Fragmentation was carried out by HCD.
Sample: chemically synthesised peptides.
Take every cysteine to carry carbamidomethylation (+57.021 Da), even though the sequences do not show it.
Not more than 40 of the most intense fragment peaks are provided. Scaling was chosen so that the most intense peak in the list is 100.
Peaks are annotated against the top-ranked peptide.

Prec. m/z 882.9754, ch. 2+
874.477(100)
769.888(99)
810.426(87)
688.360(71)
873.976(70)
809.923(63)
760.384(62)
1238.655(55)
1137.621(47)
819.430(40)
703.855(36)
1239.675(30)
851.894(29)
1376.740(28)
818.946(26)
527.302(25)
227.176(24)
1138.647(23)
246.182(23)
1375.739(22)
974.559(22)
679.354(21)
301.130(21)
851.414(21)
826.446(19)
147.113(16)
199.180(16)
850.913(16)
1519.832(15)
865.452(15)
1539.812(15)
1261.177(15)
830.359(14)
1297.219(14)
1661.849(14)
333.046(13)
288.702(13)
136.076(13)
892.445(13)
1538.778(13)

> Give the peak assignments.
147.113: y1 +K, 246.182: y2 +V, 974.559: y8, 1137.621: y9 +Y, 1238.655: y10 +T, 1375.739: y11 +H, 688.360: y11++, 1538.778: y12 +Y, 769.888: y12++, 826.446: y13++ +I, 227.176: b2 +LI, 527.302: b4 +YH, 703.855: b11++, 760.384: b12++ +L, 809.923: b13++ +V, 679.354: y11-H2O++, 199.180: a2, 873.976: p-H2O++, 874.477: p-NH3++, 301.130: internal YH, 136.076: imm. Y, 810.426: b13++ isotope, 1376.740: y11 isotope

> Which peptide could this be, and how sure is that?
LIYHTYCERVALVK, probability 99%